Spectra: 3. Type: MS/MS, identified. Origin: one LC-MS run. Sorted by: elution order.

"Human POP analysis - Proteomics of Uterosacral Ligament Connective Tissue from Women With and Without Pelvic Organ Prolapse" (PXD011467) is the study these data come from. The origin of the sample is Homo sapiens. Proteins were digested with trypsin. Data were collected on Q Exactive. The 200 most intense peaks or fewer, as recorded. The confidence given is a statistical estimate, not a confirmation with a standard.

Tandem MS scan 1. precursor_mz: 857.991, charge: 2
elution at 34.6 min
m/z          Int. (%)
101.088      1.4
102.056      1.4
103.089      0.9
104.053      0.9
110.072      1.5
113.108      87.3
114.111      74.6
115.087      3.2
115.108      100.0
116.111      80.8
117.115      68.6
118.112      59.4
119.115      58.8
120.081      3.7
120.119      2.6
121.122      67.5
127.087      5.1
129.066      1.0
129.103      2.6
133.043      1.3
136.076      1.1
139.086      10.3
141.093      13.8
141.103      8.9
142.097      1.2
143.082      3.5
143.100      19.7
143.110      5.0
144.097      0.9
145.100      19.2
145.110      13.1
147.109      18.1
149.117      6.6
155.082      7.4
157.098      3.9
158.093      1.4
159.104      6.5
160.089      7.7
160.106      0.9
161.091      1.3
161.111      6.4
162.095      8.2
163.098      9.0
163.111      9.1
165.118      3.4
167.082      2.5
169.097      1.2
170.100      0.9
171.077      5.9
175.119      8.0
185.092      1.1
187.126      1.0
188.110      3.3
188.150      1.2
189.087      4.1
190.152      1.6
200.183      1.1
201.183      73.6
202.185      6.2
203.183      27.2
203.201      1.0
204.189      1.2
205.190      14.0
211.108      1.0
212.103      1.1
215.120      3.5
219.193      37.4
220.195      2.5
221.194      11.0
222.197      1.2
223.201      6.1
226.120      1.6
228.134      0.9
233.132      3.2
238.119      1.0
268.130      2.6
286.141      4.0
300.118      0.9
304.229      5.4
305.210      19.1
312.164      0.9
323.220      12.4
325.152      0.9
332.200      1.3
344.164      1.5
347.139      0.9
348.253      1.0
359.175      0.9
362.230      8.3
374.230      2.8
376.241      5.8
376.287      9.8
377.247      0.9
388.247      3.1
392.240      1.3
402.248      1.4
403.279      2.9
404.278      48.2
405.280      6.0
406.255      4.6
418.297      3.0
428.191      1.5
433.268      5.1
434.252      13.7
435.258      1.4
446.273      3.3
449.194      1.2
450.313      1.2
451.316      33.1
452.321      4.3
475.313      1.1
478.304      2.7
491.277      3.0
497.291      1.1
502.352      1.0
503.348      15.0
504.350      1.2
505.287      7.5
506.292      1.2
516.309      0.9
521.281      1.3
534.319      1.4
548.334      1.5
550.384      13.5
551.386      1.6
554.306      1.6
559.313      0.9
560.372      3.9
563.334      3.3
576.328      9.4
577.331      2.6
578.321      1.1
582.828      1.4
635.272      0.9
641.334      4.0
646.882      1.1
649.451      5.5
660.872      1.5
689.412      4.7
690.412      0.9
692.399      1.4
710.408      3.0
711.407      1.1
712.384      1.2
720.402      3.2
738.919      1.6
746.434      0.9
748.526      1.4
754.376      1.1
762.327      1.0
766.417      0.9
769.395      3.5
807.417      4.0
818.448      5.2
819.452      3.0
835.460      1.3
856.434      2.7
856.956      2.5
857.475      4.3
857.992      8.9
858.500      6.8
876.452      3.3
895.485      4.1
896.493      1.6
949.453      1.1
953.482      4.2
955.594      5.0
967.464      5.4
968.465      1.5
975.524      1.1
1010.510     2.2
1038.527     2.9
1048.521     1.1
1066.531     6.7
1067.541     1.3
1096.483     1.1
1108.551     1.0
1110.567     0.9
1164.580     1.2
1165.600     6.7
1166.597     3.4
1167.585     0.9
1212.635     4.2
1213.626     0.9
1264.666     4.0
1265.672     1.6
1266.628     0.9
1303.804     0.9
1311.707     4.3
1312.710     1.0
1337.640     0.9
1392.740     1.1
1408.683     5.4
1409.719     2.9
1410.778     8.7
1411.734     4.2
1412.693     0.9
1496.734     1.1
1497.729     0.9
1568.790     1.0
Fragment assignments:
* 451.316 = y1
* 550.384 = y2
* 649.451 = y3
* 748.526 = y4
* 578.321 = y7(2+)
* 1212.635 = y8
* 1311.707 = y9
* 404.278 = b1
* 503.348 = b2
* 560.372 = b3
* 720.402 = b4
* 967.464 = b6
* 1066.531 = b7
* 1165.600 = b8
* 1264.666 = b9
* 446.273 = y5-NH3(2+)
* 949.453 = b6-H2O
* 1048.521 = b7-H2O
* 376.287 = a1
* 857.992 = parent(2+)
* 347.139 = int. SC[+57.0215]V
* 359.175 = int. C[+57.0215]VV
* 133.043 = imm C(cam)
* 305.210 = cleaved tag
* 113.108 = reporter ion
* 114.111 = reporter ion
* 115.108 = reporter ion
* 116.111 = reporter ion
* 117.115 = reporter ion
* 118.112 = reporter ion
* 119.115 = reporter ion
* 120.119 = reporter ion
* 121.122 = reporter ion
* 405.280 = b1 M+1
* 452.321 = y1 M+1
* 504.350 = b2 M+1
* 551.386 = y2 M+1
* 858.500 = parent(2+) M+1
* 968.465 = b6 M+1
* 1067.541 = b7 M+1
* 1166.597 = b8 M+1
* 1265.672 = b9 M+1
* 1312.710 = y9 M+1
Possible sequences:
* [+304.2054]-VVGC[+57.0215]SC[+57.0215]VVVK[+304.2054]	firm, 99%
Mods: an iTRAQ 8-plex tag on the N-terminus, carbamidomethylation on C4, carbamidomethylation on C6 and an iTRAQ 8-plex tag on K10
Precursor neutral mass: 1713.967 Da
Order not fixed by the main ion series: S5-C6

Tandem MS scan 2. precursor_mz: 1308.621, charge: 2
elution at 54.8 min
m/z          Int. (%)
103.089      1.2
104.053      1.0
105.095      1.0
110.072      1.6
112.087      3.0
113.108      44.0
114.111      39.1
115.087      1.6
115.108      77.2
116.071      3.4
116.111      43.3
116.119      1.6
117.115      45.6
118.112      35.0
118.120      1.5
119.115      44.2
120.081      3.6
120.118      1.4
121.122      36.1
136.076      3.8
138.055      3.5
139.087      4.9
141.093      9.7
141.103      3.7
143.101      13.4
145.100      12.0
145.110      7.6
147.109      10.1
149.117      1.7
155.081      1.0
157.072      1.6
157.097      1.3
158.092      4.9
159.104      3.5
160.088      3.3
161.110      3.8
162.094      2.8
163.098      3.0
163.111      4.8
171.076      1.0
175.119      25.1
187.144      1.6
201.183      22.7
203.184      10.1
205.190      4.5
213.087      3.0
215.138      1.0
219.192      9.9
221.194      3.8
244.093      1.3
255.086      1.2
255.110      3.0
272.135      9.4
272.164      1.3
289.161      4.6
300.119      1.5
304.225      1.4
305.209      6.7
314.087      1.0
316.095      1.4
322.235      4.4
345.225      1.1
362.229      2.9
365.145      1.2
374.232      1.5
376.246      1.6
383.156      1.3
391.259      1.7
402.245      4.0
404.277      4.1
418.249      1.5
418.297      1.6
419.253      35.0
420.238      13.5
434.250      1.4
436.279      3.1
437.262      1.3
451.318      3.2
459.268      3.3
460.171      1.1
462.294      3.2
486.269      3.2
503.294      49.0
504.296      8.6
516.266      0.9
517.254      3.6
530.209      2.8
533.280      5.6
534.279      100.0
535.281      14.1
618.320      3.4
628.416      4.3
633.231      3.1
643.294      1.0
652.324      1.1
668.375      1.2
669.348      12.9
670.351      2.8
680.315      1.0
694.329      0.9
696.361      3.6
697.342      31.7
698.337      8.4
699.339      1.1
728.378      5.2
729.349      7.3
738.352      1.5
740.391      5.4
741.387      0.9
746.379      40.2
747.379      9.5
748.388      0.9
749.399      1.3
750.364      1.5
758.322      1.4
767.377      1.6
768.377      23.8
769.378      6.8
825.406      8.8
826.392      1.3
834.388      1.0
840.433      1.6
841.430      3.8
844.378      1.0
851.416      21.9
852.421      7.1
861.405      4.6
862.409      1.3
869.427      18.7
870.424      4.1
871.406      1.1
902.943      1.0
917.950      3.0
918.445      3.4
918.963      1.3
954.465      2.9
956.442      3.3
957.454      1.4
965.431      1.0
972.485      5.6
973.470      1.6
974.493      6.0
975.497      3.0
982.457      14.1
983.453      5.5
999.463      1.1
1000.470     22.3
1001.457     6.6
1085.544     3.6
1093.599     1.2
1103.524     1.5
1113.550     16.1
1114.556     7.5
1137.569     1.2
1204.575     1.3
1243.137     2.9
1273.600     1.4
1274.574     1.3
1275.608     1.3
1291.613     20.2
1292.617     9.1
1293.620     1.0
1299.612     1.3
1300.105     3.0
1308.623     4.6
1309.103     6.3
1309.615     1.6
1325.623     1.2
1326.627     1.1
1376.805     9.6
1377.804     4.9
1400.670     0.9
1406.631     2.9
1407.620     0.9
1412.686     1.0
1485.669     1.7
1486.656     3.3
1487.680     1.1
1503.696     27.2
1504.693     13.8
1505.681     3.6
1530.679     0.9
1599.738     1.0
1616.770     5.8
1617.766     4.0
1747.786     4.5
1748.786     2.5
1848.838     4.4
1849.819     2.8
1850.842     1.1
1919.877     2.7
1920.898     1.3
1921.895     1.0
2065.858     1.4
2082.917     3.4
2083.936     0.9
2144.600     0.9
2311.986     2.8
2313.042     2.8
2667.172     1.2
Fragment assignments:
* 175.119 = y1
* 289.161 = y2
* 402.245 = y3
* 503.294 = y4
* 618.320 = y5
* 746.379 = y6
* 861.405 = y7
* 974.493 = y8
* 1103.524 = y9
* 1204.575 = y10
* 1291.613 = y11
* 1406.631 = y12
* 1503.696 = y13
* 1616.770 = y14
* 1747.786 = y15
* 1848.838 = y16
* 1919.877 = y17
* 2082.917 = y18
* 419.253 = b1
* 534.279 = b2
* 697.342 = b3
* 768.377 = b4
* 869.427 = b5
* 1000.470 = b6
* 1113.550 = b7
* 1325.623 = b9
* 1412.686 = b10
* 158.092 = y1-NH3
* 272.135 = y2-NH3
* 486.269 = y4-NH3
* 728.378 = y6-H2O
* 729.349 = y6-NH3
* 844.378 = y7-NH3
* 1273.600 = y11-H2O
* 1274.574 = y11-NH3
* 1485.669 = y13-H2O
* 1486.656 = y13-NH3
* 1599.738 = y14-NH3
* 516.266 = b2-H2O
* 517.254 = b2-NH3
* 680.315 = b3-NH3
* 750.364 = b4-H2O
* 851.416 = b5-H2O
* 982.457 = b6-H2O
* 391.259 = a1
* 669.348 = a3
* 740.391 = a4
* 841.430 = a5
* 1299.612 = parent-H2O(2+)
* 1300.105 = parent-NH3(2+)
* 1308.623 = parent(2+)
* 187.144 = int. TI-CO
* 213.087 = int. PD
* 215.138 = int. TI
* 244.093 = int. DQ
* 300.119 = int. PDS
* 530.209 = int. PDSTE
* 643.294 = int. PDSTEI
* 104.053 = imm M
* 112.087 = imm R-NH3
* 136.076 = imm Y
* 305.209 = cleaved tag
* 113.108 = reporter ion
* 114.111 = reporter ion
* 115.108 = reporter ion
* 116.111 = reporter ion
* 116.119 = reporter ion
* 117.115 = reporter ion
* 118.112 = reporter ion
* 118.120 = reporter ion
* 119.115 = reporter ion
* 120.118 = reporter ion
* 121.122 = reporter ion
* 504.296 = y4 M+1
* 535.281 = b2 M+1
* 670.351 = a3 M+1
* 747.379 = y6 M+1
* 748.388 = y6 M+2
* 769.378 = b4 M+1
* 852.421 = b5-H2O M+1
* 862.409 = y7 M+1
* 870.424 = b5 M+1
* 975.497 = y8 M+1
* 983.453 = b6-H2O M+1
* 1114.556 = b7 M+1
* 1292.617 = y11 M+1
* 1293.620 = y11 M+2
* 1326.627 = b9 M+1
* 1504.693 = y13 M+1
* 1617.766 = y14 M+1
* 1748.786 = y15 M+1
* 2083.936 = y18 M+1
Possible sequences:
* [+304.2054]-NDYATMLPDSTEIDQDTINR	firm, 99%
Mods: an iTRAQ 8-plex tag on the N-terminus
Precursor neutral mass: 2615.227 Da
Order not fixed by the main ion series: none

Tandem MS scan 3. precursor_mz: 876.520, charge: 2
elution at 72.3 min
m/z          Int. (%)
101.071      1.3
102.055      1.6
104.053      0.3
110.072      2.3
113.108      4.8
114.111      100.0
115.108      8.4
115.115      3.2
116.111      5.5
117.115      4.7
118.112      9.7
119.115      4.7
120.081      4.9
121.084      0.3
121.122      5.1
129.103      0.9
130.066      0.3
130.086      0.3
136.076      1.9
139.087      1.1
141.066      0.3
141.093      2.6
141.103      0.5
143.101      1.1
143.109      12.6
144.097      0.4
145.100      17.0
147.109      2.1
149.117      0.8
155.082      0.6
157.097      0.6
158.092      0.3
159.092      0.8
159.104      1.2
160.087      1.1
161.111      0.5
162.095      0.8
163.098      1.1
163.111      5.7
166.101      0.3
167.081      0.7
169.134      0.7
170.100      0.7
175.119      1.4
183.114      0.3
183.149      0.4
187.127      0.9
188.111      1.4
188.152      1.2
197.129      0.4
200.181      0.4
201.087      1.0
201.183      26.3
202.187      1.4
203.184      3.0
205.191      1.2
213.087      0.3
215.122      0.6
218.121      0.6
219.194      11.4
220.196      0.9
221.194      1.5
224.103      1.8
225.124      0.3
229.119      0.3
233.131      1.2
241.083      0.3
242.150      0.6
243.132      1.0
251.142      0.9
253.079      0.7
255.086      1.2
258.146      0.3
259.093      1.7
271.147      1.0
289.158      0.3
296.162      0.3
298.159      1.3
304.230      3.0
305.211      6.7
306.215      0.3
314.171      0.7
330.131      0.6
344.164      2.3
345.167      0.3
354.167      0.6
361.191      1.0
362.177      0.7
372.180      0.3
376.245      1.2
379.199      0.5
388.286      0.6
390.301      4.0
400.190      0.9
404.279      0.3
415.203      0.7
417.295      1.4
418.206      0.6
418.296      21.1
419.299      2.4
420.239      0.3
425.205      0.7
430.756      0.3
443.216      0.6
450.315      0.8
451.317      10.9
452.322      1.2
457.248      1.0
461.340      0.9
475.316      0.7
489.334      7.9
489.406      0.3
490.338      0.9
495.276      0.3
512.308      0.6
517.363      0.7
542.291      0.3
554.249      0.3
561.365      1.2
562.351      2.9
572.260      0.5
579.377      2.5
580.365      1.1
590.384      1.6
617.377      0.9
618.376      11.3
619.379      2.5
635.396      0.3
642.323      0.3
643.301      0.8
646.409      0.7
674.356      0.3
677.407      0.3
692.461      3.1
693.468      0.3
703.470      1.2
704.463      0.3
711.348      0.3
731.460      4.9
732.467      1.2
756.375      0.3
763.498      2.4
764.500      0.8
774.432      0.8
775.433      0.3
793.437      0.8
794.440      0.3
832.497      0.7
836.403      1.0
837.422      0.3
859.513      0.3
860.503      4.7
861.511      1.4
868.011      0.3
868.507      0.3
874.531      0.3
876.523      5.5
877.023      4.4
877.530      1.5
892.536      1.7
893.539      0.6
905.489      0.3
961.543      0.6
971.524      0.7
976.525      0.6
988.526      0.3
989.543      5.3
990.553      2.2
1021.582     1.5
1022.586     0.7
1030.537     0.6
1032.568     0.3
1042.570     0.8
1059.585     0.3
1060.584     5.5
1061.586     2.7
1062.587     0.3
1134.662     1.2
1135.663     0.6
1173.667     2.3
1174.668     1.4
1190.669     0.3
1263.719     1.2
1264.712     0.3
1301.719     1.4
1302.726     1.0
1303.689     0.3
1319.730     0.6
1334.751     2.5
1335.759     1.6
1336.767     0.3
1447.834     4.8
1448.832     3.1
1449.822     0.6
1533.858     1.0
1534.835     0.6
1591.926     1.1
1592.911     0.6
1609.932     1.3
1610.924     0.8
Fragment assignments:
* 451.317 = y1
* 579.377 = y2
* 692.461 = y3
* 763.498 = y4
* 892.536 = y5
* 1021.582 = y6
* 1134.662 = y7
* 1263.719 = y8
* 1334.751 = y9
* 418.296 = b1
* 489.334 = b2
* 618.376 = b3
* 731.460 = b4
* 860.503 = b5
* 989.543 = b6
* 1060.584 = b7
* 1173.667 = b8
* 1301.719 = b9
* 561.365 = y2-H2O
* 562.351 = y2-NH3
* 874.531 = y5-H2O
* 1042.570 = b7-H2O
* 390.301 = a1
* 461.340 = a2
* 590.384 = a3
* 868.011 = parent-NH3(2+)
* 876.523 = parent(2+)
* 296.162 = int. AEL-H2O
* 314.171 = int. AEL
* 330.131 = int. EEA
* 443.216 = int. AELE
* 101.071 = imm Q
* 102.055 = imm E
* 305.211 = cleaved tag
* 113.108 = reporter ion
* 114.111 = reporter ion
* 115.108 = reporter ion
* 115.115 = reporter ion
* 116.111 = reporter ion
* 117.115 = reporter ion
* 118.112 = reporter ion
* 119.115 = reporter ion
* 121.122 = reporter ion
* 306.215 = cleaved tag M+1
* 419.299 = b1 M+1
* 452.322 = y1 M+1
* 490.338 = b2 M+1
* 619.379 = b3 M+1
* 693.468 = y3 M+1
* 732.467 = b4 M+1
* 764.500 = y4 M+1
* 861.511 = b5 M+1
* 868.507 = parent-NH3(2+) M+1
* 877.023 = parent(2+) M+1
* 877.530 = parent(2+) M+2
* 893.539 = y5 M+1
* 990.553 = b6 M+1
* 1022.586 = y6 M+1
* 1061.586 = b7 M+1
* 1062.587 = b7 M+2
* 1135.663 = y7 M+1
* 1174.668 = b8 M+1
* 1264.712 = y8 M+1
* 1302.726 = b9 M+1
* 1335.759 = y9 M+1
* 1336.767 = y9 M+2
Possible sequences:
* [+304.2054]-LAELEEALQK[+304.2054]	firm, 99%
Mods: an iTRAQ 8-plex tag on the N-terminus and an iTRAQ 8-plex tag on K10
Precursor neutral mass: 1751.025 Da
Order not fixed by the main ion series: none